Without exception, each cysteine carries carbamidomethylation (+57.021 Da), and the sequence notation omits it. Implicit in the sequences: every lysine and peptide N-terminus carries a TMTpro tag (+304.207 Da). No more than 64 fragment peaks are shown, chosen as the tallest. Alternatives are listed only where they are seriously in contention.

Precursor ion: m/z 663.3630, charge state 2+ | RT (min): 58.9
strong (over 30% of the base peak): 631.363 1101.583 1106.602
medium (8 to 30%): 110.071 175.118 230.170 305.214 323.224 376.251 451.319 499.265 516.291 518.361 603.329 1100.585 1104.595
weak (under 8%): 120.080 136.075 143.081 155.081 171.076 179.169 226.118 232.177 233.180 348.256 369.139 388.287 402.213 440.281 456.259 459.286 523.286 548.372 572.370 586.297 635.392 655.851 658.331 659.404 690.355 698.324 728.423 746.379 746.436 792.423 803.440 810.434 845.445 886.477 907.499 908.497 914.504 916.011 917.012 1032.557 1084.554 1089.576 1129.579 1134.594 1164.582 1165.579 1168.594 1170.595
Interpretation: AM[Oxidation]ISSPPFR, probability 99%
Mods: oxidation on M2
Elemental formula: C53[13C]7H97N13[15N]2O16S
Calculated mass: 1324.7134 Da
Mass error: -1.5 ppm
Share of listed intensity explained: 43%
Backbone bonds with an ion: 6 of 8
From protein: Complement factor H-related protein 5 (CFHR5, Q9BXR6)
Organism: Homo sapiens
Measured neutral mass: 1324.711 Da
Fragment assignments:
m/z 175.118: y1 +R
m/z 516.291: y4 +PPF
m/z 603.329: y5 +S
m/z 690.355: y6 +S
m/z 803.440: y7 +I
m/z 376.251: b1 +A
m/z 523.286: b2 +M[Oxidation]
m/z 810.434: b5 +ISS
m/z 402.213: y3-NH3
m/z 499.265: y4-NH3
m/z 586.297: y5-NH3
m/z 886.477: y8-CH4SO
m/z 459.286: b2-CH4SO
m/z 572.370: b3-CH4SO
m/z 659.404: b4-CH4SO
m/z 746.436: b5-CH4SO
m/z 792.423: b5-H2O
m/z 348.256: a1
m/z 631.363: prec-CH4SO 2+
m/z 120.080: F immonium
m/z 305.214: cleaved tag

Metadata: Species sampled: Homo sapiens. Cleaved with trypsin. Spectra were recorded on Orbitrap Exploris 480 using HCD fragmentation.